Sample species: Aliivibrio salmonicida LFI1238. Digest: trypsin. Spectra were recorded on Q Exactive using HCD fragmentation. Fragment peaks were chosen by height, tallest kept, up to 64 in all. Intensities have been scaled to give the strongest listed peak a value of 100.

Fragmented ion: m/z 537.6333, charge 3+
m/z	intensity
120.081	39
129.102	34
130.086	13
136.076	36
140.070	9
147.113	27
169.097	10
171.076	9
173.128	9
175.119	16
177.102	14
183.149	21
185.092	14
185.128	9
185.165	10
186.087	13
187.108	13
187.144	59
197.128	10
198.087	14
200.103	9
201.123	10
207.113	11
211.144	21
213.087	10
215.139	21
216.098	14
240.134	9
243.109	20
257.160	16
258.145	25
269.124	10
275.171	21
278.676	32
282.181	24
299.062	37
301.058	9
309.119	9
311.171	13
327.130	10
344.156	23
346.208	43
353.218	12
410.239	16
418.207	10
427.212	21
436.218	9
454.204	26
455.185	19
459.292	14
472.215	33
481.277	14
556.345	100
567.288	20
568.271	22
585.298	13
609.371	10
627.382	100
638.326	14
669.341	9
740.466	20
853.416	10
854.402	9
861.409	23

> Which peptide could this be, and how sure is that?
QTNQIANTIAPLAQK, probability 0.99

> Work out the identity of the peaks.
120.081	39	unassigned
129.102	34	y(1)-H2O
130.086	13	y(1)-NH3
136.076	36	unassigned
140.070	9	unassigned
147.113	27	y(1)
169.097	10	int. AP
171.076	9	unassigned
173.128	9	unassigned
175.119	16	unassigned
177.102	14	unassigned
183.149	21	int. PL-CO
185.092	14	unassigned
185.128	9	int. IA
185.165	10	unassigned
186.087	13	int. AN
187.108	13	unassigned
187.144	59	int. TI-CO
197.128	10	int. TI-H2O
198.087	14	int. TN-H2O
200.103	9	int. AQ
201.123	10	unassigned
207.113	11	unassigned
211.144	21	int. PL
213.087	10	b(2)-NH3
215.139	21	int. TI
216.098	14	int. TN
240.134	9	unassigned
243.109	20	int. NQ
257.160	16	y(2)-H2O
258.145	25	y(2)-NH3
269.124	10	unassigned
275.171	21	y(2)
278.676	32	y(5)++
282.181	24	int. IAP
299.062	37	unassigned
301.058	9	unassigned
309.119	9	unassigned
311.171	13	unassigned
327.130	10	b(3)-NH3
344.156	23	b(3)
346.208	43	y(3)
353.218	12	int. APLA
410.239	16	int. PLAQ
418.207	10	unassigned
427.212	21	unassigned
436.218	9	unassigned
454.204	26	b(4)-H2O
455.185	19	b(4)-NH3
459.292	14	y(4)
472.215	33	b(4)
481.277	14	unassigned
556.345	100	y(5)
567.288	20	b(5)-H2O
568.271	22	b(5)-NH3
585.298	13	b(5)
609.371	10	unassigned
627.382	100	y(6)
638.326	14	b(6)-H2O
669.341	9	unassigned
740.466	20	y(7)
853.416	10	b(8)-H2O
854.402	9	b(8)-NH3
861.409	23	unassigned

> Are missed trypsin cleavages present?
No missed sites.

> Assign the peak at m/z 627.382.
Identity of m/z 627.382: y(6) - the last 6 residues (APLAQK), charge 1+.

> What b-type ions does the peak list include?
b3, b4 and b5.

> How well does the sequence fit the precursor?
A theoretical m/z of 537.6335 puts the error at -0.4 ppm.